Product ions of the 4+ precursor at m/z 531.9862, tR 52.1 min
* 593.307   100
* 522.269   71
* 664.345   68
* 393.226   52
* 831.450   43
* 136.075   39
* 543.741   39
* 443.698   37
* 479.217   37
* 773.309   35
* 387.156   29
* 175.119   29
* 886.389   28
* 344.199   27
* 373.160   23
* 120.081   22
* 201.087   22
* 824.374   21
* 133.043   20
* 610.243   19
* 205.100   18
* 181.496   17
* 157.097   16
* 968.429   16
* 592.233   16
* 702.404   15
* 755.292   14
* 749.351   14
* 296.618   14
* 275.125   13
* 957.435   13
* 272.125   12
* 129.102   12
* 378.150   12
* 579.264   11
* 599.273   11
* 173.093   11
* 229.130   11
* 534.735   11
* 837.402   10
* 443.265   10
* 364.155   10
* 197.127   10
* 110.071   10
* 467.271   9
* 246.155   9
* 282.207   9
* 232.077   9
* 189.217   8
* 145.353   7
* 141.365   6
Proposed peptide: HHSM[Oxidation]TYLAEAGSC[Carbamidomethyl]AAEFAR [99%]
Molecular formula: C89H133N27O30S2; Precursor error: +0.2 ppm; Protein: Uncharacterized protein (TGME49_309600, A0A125YR84); Protein positions: 719-737; Order not shown by the fragments: S3-T5, G11-S12
Identified fragments: 593.307 is y(5), 522.269 is y(4), 664.345 is y(6), 393.226 is y(3), 136.075 is imm Y, 543.741 is b(9)^2+, 443.698 is b(7)^2+, 479.217 is b(8)^2+, 773.309 is b(6), 387.156 is b(6)^2+, 175.119 is y(1), 886.389 is b(7), 120.081 is imm F, 201.087 is internal-AE, 824.374 is y(7), 133.043 is imm C(cam), 610.243 is b(5), 968.429 is y(9), 592.233 is b(5)-H2O, 755.292 is b(6)-H2O, 749.351 is y(14)-H2O^2+, 296.618 is b(5)-H2O^2+, 275.125 is b(2), 957.435 is b(8), 272.125 is internal-AEA, 378.150 is b(6)-H2O^2+, 579.264 is b(10)^2+, 173.093 is internal-AE-CO, 229.130 is y(2)-NH3, 534.735 is b(9)-H2O^2+, 110.071 is imm H, 246.155 is y(2), 232.077 is internal-C[Carbamidomethyl]A

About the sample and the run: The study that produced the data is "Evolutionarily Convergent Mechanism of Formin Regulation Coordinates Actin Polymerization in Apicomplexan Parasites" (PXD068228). Organism: Toxoplasma gondii ME49. The sample: strain: ME49; extract: in-gel tryptic digest. Digestion of the proteins employed trypsin. Measured on Orbitrap Eclipse.